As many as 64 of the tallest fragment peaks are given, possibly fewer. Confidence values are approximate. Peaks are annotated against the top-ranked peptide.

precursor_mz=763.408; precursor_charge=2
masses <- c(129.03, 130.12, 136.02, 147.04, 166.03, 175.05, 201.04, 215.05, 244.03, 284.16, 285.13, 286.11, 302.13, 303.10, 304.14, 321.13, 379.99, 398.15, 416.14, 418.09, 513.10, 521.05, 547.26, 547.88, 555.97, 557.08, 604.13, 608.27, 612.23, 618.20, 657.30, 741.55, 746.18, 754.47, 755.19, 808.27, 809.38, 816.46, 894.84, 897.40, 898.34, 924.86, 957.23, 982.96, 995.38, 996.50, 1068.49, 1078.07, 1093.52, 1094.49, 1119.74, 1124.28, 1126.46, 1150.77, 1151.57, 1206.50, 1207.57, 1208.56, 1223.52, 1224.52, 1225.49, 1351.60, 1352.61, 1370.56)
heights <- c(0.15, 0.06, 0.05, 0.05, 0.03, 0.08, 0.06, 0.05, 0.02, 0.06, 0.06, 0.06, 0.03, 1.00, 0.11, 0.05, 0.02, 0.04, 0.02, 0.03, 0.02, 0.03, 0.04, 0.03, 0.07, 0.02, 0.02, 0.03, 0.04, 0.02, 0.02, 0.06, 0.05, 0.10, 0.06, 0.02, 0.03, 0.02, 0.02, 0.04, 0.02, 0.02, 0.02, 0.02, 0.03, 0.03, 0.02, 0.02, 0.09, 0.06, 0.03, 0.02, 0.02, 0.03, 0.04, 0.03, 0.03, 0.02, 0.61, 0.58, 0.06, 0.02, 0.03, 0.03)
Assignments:
* 303.10 = y2
* 1223.52 = b11
* 754.47 = precursor-H2O(2+)
* 1093.52 = y9-NH3
* 175.05 = y1
* 285.13 = y2-H2O
* 284.16 = b3-H2O
* 1094.49 = y9-NH3 M+1
* 215.05 = b2
* 897.40 = y7-NH3
* 612.23 = b6
* 398.15 = b4-H2O
* 418.09 = y3
* 1207.57 = y10-NH3
* 302.13 = b3
* 996.50 = y8-NH3
* 995.38 = b9
* 513.10 = b5
* 416.14 = b4
* 898.34 = y7-NH3 M+1
* 1351.60 = b12
* 1208.56 = y10-NH3 M+1
What it could be:
1. (ac)-ATSNPVLNRLDQR	almost certain
Elemental formula: C63H108N22O22
Monoisotopic mass: 1524.8009 Da
Cleavages seen: 9 of 12
Measured neutral mass: 1524.801 Da
Residues the ladder does not order: A1-T2, L7-R9

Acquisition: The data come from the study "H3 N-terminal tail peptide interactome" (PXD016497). Sampled organism(s): Xenopus laevis. The sample: material: egg extract; extract: biotinylated H3.3 N-terminal tail peptide pull-down, streptavidin beads. Proteins were proteolysed with trypsin. The fragmentation method was HCD, and the measurements were made on Orbitrap Fusion. Fragment masses are of low resolution, good to about 0.5 m/z.